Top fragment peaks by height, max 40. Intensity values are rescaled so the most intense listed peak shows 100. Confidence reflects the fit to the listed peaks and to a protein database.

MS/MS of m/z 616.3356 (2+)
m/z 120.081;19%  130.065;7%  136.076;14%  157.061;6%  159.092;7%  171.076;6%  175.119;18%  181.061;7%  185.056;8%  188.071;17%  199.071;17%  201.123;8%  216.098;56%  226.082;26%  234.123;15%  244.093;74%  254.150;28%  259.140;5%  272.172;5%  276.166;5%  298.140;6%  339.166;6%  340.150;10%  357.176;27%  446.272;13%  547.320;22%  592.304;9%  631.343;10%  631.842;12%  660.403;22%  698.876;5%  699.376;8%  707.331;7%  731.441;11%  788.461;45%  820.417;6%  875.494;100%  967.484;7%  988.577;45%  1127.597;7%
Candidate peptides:
1) NELSGALTGLTR - 99%
Modifications: none
Molecular formula: C51H90N16O19
Calculated monoisotopic mass: 1230.6568 Da
Mass error: -0.1 ppm
Cleavages seen: 9 of 11
Order not shown by the fragments: N1-E2, G9-L10
Peak identities: 175.12 [y1+], 276.17 [y2+], 446.27 [y4+], 547.32 [y5+], 660.40 [y6+], 731.44 [y7+], 788.46 [y8+], 875.49 [y9+], 988.58 [y10+], 244.09 [b2+], 357.18 [b3+], 259.14 [y2-NH3+], 226.08 [b2-H2O+], 339.17 [b3-H2O+], 340.15 [b3-NH3+], 216.10 [a2+], 201.12 [internal-LS]

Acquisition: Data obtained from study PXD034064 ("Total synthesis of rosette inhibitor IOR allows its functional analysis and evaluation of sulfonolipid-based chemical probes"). Digestion: trypsin.